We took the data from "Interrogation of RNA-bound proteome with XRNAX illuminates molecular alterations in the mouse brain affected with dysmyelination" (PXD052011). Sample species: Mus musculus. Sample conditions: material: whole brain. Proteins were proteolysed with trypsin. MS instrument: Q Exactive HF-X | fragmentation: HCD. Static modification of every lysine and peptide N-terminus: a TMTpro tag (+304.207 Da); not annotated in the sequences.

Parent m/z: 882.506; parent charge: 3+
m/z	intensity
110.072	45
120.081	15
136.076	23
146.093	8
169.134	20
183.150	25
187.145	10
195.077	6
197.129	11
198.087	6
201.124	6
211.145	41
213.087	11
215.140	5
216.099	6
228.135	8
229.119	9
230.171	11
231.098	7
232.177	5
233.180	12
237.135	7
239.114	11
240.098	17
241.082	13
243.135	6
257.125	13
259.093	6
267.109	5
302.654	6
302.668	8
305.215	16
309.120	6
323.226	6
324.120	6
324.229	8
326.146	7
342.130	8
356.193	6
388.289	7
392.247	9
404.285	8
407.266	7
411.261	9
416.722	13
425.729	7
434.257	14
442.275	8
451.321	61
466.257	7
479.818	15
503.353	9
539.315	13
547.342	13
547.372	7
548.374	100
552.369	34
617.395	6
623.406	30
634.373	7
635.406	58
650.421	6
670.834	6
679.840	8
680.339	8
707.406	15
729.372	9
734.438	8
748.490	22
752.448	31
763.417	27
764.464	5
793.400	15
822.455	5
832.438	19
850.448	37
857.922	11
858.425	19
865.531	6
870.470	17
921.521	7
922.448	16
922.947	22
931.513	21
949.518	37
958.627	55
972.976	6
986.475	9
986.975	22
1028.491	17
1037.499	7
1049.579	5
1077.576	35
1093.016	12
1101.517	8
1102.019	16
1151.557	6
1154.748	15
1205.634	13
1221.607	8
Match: ELSESVQQQSAPVPLISPK
Conf.: very strong
Lower-ranked matches: -
Formula: C105[13C]14H199N25[15N]4O37 | Theoretical neutral mass: 2644.4933 Da | Intensity explained: 41% | Cleavages seen: 14 of 18 | Observed mass: 2644.496 Da
Annotation:
451.32: y1
548.37: y2
635.41: y3
748.49: y4
958.63: y6
479.82: y6(2+)
1154.75: y8
434.26: b1
547.34: b2
634.37: b3
763.42: b4
850.45: b5
949.52: b6
1077.58: b7
1205.63: b8
617.40: y3-18
832.44: b5-18
931.51: b6-18
822.46: a5
921.52: a6
1049.58: a7
324.23: internal PLI
356.19: internal VQQ
407.27: internal PVPL
411.26: internal PLIS
305.22: whole tag